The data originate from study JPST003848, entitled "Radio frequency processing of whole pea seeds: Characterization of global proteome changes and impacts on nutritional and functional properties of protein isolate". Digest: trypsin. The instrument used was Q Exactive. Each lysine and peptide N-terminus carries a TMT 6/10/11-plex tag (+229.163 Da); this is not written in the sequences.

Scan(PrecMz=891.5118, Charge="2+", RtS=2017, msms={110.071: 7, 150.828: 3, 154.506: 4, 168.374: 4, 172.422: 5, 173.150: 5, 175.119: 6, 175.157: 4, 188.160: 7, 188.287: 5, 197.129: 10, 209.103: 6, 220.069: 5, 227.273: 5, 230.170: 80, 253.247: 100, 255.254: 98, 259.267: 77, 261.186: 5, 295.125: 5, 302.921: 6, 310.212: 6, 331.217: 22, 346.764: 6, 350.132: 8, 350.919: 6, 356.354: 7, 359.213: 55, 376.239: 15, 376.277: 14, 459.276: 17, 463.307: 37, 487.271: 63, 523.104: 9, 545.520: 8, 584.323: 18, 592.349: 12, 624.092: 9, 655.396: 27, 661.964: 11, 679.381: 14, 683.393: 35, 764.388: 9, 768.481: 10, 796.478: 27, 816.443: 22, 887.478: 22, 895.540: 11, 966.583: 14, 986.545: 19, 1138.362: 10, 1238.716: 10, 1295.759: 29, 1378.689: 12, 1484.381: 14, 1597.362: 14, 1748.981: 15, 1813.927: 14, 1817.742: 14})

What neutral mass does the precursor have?
1781.009 Da, obtained as 2 × (m/z − 1.00728).

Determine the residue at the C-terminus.
K, that is, lysine.

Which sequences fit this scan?
EQPVIVAHSESK - confident

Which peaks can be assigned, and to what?
376.277 (y1), 463.307 (y2), 592.349 (y3), 679.381 (y4), 816.443 (y5), 887.478 (y6), 986.545 (y7), 1295.759 (y10), 359.213 (b1), 487.271 (b2), 584.323 (b3), 683.393 (b4), 796.478 (b5), 895.540 (b6), 966.583 (b7), 331.217 (a1), 459.276 (a2), 655.396 (a4), 768.481 (a5), 310.212 (int(PVI)), 110.071 (imm H), 230.170 (cleaved tag)

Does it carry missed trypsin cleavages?
It has none.

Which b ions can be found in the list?
b1, b2, b3, b4, b5, b6 and b7.

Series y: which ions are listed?
y1, y2, y3, y4, y5, y6, y7 and y10.